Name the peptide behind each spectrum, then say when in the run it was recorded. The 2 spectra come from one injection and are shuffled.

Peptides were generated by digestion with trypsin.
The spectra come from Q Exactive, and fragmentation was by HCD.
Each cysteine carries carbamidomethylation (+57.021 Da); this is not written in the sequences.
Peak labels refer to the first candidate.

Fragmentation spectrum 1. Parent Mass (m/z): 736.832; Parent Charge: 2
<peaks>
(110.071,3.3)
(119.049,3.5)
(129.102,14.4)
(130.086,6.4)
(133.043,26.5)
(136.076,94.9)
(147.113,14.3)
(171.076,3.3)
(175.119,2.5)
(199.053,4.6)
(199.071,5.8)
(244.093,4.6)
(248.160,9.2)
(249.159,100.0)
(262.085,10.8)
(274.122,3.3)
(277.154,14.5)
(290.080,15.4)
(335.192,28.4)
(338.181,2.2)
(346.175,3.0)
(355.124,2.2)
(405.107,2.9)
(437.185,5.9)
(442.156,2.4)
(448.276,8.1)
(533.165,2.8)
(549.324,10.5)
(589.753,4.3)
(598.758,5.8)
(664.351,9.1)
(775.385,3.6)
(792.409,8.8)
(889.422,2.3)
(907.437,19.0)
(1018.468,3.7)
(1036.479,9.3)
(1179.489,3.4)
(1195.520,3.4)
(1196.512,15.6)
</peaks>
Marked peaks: 129.10: y1-H2O, 130.09: y1-NH3, 133.04: immonium C(cam), 136.08: immonium Y, 147.11: y1, 244.09: N[Deamidated]Q internal, 248.16: y2, 249.16: a2, 262.09: CE-CO internal, 274.12: IC internal, 277.15: b2, 290.08: CE internal, 335.19: y3, 405.11: CEN[Deamidated] internal, 437.19: b3, 448.28: y4, 533.17: CEN[Deamidated]Q internal, 549.32: y5, 589.75: y10-H2O++, 598.76: y10++, 664.35: y6, 775.39: y7-NH3, 792.41: y7, 889.42: y8-H2O, 907.44: y8, 1018.47: y9-H2O, 1036.48: y9, 1179.49: y10-NH3, 1196.51: y10
Ranked matches:
* YICEN[Deamidated]QDTISTK (prob. 0.99)
tR = 12.9 min

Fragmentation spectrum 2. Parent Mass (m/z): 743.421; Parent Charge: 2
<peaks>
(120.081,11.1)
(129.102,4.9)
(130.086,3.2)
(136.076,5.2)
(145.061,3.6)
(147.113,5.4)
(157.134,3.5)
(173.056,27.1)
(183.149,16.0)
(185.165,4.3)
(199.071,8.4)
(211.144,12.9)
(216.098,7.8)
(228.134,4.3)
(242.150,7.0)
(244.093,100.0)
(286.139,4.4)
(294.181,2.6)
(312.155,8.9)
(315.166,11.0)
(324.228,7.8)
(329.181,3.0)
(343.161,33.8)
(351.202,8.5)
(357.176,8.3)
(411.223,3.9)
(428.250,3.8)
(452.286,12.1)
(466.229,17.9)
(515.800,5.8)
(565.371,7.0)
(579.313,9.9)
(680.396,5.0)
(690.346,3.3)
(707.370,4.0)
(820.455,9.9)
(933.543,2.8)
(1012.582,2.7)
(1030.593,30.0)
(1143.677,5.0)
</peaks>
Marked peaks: 120.08: immonium F, 129.10: y1-H2O, 130.09: y1-NH3, 145.06: a2, 147.11: y1, 173.06: b2, 183.15: LP-CO internal, 211.14: LP internal, 216.10: a3, 228.13: GAV internal, 242.15: LQ internal, 244.09: b3, 286.14: IN[Deamidated]G internal, 294.18: y2, 315.17: a4, 324.23: LPI internal, 343.16: b4, 351.20: y3, 357.18: QIN[Deamidated] internal, 452.29: PILQ internal, 466.23: y4, 515.80: y9++, 565.37: PILQI internal, 579.31: y5, 680.40: PILQIN[Deamidated] internal, 690.35: y6-NH3, 707.37: y6, 820.46: y7, 933.54: y8, 1030.59: y9, 1143.68: y10
Ranked matches:
* DGAVLPILQIN[Deamidated]GFK (prob. 0.99)
tR = 54.3 min